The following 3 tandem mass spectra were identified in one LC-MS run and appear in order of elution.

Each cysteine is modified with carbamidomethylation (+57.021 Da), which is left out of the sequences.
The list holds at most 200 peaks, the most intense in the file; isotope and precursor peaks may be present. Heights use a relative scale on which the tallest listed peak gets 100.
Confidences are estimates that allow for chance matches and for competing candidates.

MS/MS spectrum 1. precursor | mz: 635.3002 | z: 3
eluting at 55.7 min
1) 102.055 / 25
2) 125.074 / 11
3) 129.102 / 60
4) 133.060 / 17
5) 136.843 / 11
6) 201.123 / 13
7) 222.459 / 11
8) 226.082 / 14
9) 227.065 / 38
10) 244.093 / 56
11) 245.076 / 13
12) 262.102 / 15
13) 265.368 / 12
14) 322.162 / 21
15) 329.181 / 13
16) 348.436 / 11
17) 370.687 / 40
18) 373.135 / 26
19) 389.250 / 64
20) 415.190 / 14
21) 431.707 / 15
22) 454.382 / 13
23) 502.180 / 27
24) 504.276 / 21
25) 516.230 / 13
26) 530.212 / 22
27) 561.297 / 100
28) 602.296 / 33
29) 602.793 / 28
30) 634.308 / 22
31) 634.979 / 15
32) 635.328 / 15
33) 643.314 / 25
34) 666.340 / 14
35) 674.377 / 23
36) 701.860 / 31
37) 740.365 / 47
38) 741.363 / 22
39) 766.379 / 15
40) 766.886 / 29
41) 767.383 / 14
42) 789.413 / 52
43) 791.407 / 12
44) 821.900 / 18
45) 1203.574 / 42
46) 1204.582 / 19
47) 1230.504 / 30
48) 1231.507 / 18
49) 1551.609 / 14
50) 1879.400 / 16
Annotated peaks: 102.055 a1, 129.102 y1-H2O, 227.065 b2-H2O, 244.093 DQ internal, 245.076 b2, 329.181 y5-NH3^2, 373.135 b3, 389.250 y2, 415.190 GDK[GG] internal, 502.180 b4, 504.276 y3, 530.212 PSTED internal, 561.297 y4, 602.296 y10^2, 602.793 y10^2 isotope, 666.340 y11^2, 674.377 y5, 701.860 y12^2, 766.379 y13^2, 789.413 y6, 821.900 y14-NH3^2, 1203.574 y10, 1204.582 y10 isotope, 1230.504 b11, 1231.507 b11 isotope
Hits: {"[Acetyl]-SDQEAKPSTEDLGDK[GG]K": "98%"}
Mods: acetylation on the N-terminus and a diglycine remnant of ubiquitin on K15 | Bonds covered: 10 of 15 | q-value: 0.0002 | Order not fixed by the main ion series: S1-D2, P7-E10, K15-K16

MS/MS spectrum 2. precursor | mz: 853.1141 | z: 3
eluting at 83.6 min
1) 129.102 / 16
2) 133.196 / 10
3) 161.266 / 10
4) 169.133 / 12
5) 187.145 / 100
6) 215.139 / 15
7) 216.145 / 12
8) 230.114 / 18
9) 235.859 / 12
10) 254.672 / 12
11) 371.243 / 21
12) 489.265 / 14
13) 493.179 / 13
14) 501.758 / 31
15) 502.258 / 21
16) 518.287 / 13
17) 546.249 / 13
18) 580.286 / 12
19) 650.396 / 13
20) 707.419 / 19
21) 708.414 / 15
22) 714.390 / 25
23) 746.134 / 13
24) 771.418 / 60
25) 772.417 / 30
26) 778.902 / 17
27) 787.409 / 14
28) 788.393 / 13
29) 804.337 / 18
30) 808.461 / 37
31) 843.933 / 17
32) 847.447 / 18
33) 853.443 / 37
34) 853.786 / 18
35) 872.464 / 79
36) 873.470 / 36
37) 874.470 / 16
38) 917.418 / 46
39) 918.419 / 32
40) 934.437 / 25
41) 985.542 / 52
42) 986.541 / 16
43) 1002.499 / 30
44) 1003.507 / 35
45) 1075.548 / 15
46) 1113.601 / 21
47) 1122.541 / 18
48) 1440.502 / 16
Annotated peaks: 371.243 y3, 546.249 b6, 580.286 b10^2, 650.396 y6-CH4SO, 707.419 y7-CH4SO, 714.390 y6, 771.418 y7, 772.417 y7 isotope, 804.337 b8, 808.461 y8-CH4SO, 847.447 p-NH3^3, 872.464 y8, 873.470 y8 isotope, 874.470 y8 2nd isotope, 917.418 b9, 918.419 b9 isotope, 985.542 y9, 986.541 y9 isotope, 1113.601 y10
Hits: {"KGDSSAEELK[GG]LATQLTGPVM[Oxidation]PVR": "90%"}
Mods: a diglycine remnant of ubiquitin on K10 and oxidation on M20 | Bonds covered: 10 of 22 | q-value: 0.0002 | Order not fixed by the main ion series: K1-A6, L11-T13, P18-M20, P21-R23

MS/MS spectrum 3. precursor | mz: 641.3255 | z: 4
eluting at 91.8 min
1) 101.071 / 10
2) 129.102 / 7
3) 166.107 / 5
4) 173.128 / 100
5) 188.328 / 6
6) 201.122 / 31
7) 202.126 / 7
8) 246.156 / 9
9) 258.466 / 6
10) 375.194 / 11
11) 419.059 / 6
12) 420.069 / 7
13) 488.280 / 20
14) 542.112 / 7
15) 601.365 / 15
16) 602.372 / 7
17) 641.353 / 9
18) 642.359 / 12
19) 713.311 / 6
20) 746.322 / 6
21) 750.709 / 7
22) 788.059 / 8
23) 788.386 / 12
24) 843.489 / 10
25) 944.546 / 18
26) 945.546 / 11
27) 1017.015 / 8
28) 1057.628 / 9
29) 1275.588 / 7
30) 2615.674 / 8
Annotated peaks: 173.128 a2, 201.122 b2, 202.126 b2 isotope, 246.156 y2, 375.194 y3, 488.280 y4, 601.365 y5, 602.372 y5 isotope, 788.059 y20^3, 788.386 y20^3 isotope, 843.489 y6, 944.546 y7, 945.546 y7 isotope, 1057.628 y8
Hits: {"TVIGCSGFHGDCLTLTK[GG]IIEAR": "90%"}
Mods: a diglycine remnant of ubiquitin on K17 | Bonds covered: 8 of 21 | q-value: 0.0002 | Order not fixed by the main ion series: T1-V2, I3-T14, A21-R22

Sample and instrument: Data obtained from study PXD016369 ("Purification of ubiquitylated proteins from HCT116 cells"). The analysed material came from Homo sapiens. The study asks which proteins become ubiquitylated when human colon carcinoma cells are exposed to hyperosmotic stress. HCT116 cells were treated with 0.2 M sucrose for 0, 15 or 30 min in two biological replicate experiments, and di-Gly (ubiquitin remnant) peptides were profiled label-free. Experimental condition: strain: HCT116; material: cells; health: colon carcinoma; treatment: untreated; dose: 0 M; time: 0 min; extract: di-Gly peptide enrichment of TUBE-captured ubiquitylated proteins. The proteins were cleaved with trypsin. Instrument | Q Exactive.